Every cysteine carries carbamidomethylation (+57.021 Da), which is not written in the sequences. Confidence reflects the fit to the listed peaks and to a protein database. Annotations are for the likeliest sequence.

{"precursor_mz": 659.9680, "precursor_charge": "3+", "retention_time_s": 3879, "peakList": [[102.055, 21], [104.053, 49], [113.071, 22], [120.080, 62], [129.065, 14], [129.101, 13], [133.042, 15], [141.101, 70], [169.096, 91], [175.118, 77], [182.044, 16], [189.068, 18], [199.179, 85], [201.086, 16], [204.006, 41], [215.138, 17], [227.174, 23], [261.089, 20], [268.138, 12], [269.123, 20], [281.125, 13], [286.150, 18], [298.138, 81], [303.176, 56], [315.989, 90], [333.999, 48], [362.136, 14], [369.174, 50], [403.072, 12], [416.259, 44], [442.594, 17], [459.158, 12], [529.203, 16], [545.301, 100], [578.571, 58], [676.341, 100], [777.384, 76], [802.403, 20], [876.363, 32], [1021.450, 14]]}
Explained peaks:
175.118 y1 +R
303.176 y2 +Q
416.259 y3 +I
545.301 y4 +E
676.341 y5 +M
777.384 y6 +T
1021.450 y8 +DE
876.363 y15(2+)
227.174 b2 +LL
286.150 y2-17
199.179 a2
141.101 int(PA-28)
169.096 int(PA)
201.086 int(AE)
261.089 int(ME)
298.138 int(PAE)
362.136 int(ETM)
369.174 int(PAEA)
529.203 int(PAEAC)
102.055 Imm-E
104.053 Imm-M
133.042 Imm-C(cam)
Best match: LLPAEACSDDETMEIQR
Confidence: almost certain, 99%
Chemical formula: C80H132N22O32S2; Explained intensity: 68%

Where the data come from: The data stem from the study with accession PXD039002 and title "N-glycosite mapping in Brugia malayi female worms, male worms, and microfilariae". The sample originates from Brugia malayi. The study maps N-linked glycosylation sites across the proteome of the filarial parasite Brugia malayi at three host stages: adult female worms, adult male worms and microfilariae. Tryptic peptides were deglycosylated with PNGase F in 18O water, either without enrichment (total) or after Fbs1-GYR enrichment of N-glycopeptides. Each stage sample was a pooled lysate analysed in technical triplicate. Digestion enzyme: trypsin. MS instrument: Q Exactive | fragmentation: HCD.